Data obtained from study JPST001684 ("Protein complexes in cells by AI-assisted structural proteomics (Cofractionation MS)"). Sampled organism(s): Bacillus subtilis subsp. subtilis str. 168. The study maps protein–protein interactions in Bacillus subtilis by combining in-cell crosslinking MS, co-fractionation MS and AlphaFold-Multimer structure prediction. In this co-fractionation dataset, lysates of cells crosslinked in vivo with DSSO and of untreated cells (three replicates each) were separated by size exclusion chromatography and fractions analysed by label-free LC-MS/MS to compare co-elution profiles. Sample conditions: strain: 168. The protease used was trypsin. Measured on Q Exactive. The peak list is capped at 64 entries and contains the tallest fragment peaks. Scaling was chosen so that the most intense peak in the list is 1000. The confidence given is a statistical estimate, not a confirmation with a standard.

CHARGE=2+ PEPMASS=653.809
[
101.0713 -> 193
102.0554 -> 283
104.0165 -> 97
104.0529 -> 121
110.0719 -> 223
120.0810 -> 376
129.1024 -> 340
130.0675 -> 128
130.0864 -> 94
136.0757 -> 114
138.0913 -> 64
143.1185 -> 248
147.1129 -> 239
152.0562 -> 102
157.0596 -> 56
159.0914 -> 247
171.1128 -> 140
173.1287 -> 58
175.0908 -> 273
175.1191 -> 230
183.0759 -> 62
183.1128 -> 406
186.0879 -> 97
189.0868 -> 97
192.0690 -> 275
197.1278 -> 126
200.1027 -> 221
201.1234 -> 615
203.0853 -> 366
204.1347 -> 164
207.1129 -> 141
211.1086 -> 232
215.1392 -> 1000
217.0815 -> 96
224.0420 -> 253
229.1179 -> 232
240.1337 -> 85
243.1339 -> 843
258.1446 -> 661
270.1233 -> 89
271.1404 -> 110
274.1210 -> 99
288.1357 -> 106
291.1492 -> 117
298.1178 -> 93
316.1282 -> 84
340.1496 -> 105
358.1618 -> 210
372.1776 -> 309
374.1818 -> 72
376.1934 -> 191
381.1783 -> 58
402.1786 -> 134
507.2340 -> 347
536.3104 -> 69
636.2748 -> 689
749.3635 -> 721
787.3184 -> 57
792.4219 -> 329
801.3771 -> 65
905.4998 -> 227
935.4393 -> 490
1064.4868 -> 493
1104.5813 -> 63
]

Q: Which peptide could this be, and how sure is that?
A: LEEWIEMSNR [99%]

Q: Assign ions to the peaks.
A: 175.1191: y1 | 376.1934: y3 | 507.2340: y4 | 636.2748: y5 | 749.3635: y6 | 935.4393: y7 | 1064.4868: y8 | 243.1339: b2 | 372.1776: b3 | 215.1392: a2 | 102.0554: imm. E | 104.0529: imm. M | 159.0914: imm. W

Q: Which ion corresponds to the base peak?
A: mz=215.1392; ion=a2; description=the first 2 residues (LE), charge 1+, minus CO